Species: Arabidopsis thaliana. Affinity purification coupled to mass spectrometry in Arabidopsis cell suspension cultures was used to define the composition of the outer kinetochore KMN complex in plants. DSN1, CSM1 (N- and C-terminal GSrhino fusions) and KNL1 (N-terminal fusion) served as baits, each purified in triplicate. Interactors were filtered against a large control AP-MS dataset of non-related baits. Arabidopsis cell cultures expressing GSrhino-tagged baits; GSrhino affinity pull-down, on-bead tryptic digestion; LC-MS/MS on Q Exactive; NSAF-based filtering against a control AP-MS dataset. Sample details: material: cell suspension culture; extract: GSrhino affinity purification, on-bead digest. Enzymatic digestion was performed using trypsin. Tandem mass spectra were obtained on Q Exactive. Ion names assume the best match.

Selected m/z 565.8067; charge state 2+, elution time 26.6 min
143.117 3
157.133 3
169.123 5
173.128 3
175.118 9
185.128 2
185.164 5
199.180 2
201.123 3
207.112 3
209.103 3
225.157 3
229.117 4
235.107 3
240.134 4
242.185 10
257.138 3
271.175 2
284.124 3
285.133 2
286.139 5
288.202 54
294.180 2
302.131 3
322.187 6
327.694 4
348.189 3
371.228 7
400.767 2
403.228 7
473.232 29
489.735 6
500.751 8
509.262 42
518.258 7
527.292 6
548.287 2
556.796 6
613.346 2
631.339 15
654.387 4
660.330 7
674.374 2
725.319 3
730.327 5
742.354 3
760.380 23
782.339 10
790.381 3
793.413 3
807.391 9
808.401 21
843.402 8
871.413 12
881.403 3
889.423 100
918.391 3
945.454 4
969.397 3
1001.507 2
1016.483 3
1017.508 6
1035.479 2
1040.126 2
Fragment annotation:
175.118  y1 +R
288.202  y2 +L
403.228  y3 +D
518.258  y4 +D
631.339  y5 +L
760.380  y6 +E
889.423  y7 +E
509.262  y8(2+) +K
242.185  b2 +LK
371.228  b3 +E
843.402  b7
271.175  y2-NH3
871.413  y7-H2O
500.751  y8-NH3(2+)
225.157  b2-NH3
556.796  precursor-H2O(2+)
201.123  internal-LD-CO
229.117  internal-LD
Hits:
- LKEELDDLR | 0.99
Mods: none | Theoretical neutral mass: 1129.5979 Da | Mass error: +0.8 ppm | Explained intensity: 60% | Backbone bonds with an ion: 8 of 8 | Precursor neutral mass: 1129.599 Da | Order not fixed by the main ion series: none